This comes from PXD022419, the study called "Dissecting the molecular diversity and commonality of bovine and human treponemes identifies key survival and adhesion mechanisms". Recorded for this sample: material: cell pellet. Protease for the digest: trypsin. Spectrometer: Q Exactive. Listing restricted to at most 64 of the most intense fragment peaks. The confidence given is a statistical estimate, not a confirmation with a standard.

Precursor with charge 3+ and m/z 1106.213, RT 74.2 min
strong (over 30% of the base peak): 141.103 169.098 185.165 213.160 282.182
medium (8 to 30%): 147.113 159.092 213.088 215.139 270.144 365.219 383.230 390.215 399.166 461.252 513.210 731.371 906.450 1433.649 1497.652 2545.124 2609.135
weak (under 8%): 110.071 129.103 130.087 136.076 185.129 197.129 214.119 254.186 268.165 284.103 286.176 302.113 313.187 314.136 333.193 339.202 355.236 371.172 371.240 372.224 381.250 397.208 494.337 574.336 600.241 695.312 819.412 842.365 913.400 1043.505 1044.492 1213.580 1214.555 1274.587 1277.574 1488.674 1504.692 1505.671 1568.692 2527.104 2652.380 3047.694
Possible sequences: {"VLIPAITPDWNSLEAQAGYSM(ox)HSGGMLAGWK": "90%"}
Explained intensity: 56%; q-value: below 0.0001; From protein: NAD(P)-dependent alcohol dehydrogenase (adh, A0A0B7H1Q9); Position in protein: 81-111; Neutral mass: 3315.617 Da
Matched peaks:
imm(H)	110.071
y1-H2O	129.103
y1-NH3	130.087
imm(Y)	136.076
y1	147.113
imm(W)	159.092
a2	185.165
b2	213.160
internal AIT-H2O	268.165
internal IPA	282.182
internal AIT	286.176
internal TPD	314.136
y2	333.193
internal PAIT	383.230
y3	390.215
internal PDW	399.166
y4	461.252
b5	494.337
internal PDWN	513.210
y5	574.336
internal PDWNS	600.241
y8	819.412
y9	906.450
y10	1043.505
y12-CH4SO	1213.580
y12	1277.574
y14	1497.652
y15-CH4SO	1504.692
y15	1568.692
y24	2609.135